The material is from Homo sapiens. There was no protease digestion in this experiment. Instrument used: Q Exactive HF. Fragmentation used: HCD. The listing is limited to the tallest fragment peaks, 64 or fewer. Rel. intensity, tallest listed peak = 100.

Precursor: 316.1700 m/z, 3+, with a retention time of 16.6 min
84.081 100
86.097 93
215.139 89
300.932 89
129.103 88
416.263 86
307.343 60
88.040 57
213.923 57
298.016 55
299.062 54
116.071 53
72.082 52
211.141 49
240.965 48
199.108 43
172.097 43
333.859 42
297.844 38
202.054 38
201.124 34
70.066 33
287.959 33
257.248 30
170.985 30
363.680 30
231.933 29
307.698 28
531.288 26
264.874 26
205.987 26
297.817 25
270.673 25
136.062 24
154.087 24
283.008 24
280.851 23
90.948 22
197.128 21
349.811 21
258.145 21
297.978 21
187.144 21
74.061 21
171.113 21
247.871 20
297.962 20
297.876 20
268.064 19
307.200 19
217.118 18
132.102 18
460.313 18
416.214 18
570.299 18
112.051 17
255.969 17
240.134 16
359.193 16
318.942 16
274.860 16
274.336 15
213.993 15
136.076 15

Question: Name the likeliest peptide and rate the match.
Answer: KETGDGRAL
Confidence: 99%

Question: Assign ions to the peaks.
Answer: y1 132.102, y4 416.263, y5 531.288, b2 258.145, b3 359.193, b4 416.214, y6-H2O 570.299, b2-H2O 240.134, b7-H2O^2 363.680, imm. T 74.061, imm. K-NH3 84.081, imm. L/I 86.097, imm. D 88.040

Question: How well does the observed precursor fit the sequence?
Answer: The theoretical value, m/z 316.1699, yields a relative error of +0.2 ppm.

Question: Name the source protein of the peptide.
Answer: Mediator of RNA polymerase II transcription subunit 14 (MED14, O60244), residues 257 to 265.